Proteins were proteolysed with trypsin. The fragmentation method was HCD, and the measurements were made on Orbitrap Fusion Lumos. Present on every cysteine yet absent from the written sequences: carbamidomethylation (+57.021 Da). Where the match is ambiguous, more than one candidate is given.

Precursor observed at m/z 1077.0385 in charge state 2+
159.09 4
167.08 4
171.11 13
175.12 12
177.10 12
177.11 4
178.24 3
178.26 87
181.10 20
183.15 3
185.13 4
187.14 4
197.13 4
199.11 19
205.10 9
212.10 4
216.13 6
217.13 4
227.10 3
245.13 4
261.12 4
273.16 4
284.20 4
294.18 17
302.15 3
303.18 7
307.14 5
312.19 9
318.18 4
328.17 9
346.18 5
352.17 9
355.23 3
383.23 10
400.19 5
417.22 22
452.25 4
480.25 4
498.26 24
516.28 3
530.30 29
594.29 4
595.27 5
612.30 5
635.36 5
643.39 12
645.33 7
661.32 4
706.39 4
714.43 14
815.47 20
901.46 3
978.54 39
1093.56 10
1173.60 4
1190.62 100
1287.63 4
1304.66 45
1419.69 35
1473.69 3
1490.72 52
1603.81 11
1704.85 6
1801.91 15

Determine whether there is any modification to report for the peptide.
No.

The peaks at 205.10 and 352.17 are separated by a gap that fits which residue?
The residue mass of phenylalanine (F) is 147.07, which matches the gap of 147.07.

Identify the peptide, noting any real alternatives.
GFFPTLADNPDYTAIINQR
ID confidence: very high

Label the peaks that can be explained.
175.12 (y1) | 303.18 (y2) | 417.22 (y3) | 530.30 (y4) | 643.39 (y5) | 714.43 (y6) | 815.47 (y7) | 978.54 (y8) | 1093.56 (y9) | 1190.62 (y10) | 1304.66 (y11) | 1419.69 (y12) | 1490.72 (y13) | 1603.81 (y14) | 1704.85 (y15) | 1801.91 (y16) | 901.46 (y16++) | 205.10 (b2) | 352.17 (b3) | 400.19 (y3-NH3) | 1173.60 (y10-NH3) | 1287.63 (y11-NH3) | 1473.69 (y13-NH3) | 645.33 (b6-H2O) | 177.10 (a2) | 171.11 (int PT-CO) | 181.10 (int PT-H2O) | 185.13 (int LA) | 199.11 (int PT) | 212.10 (int NP) | 217.13 (int FP-CO) | 245.13 (int FP) | 294.18 (int PTL-H2O) | 312.19 (int PTL) | 328.17 (int FPT-H2O) | 346.18 (int FPT) | 383.23 (int PTLA) | 498.26 (int PTLAD) | 612.30 (int PTLADN) | 661.32 (int PDYTAI)

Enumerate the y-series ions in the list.
y1, y2, y3, y4, y5, y6, y7, y8, y9, y10, y11, y12, y13, y14, y15 and y16.

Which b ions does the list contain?
b2 and b3.

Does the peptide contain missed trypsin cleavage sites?
The peptide contains none.

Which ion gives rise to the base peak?
The peak at m/z 1190.62 comes from y10, that is, the last 10 residues (PDYTAIINQR), charge 1+.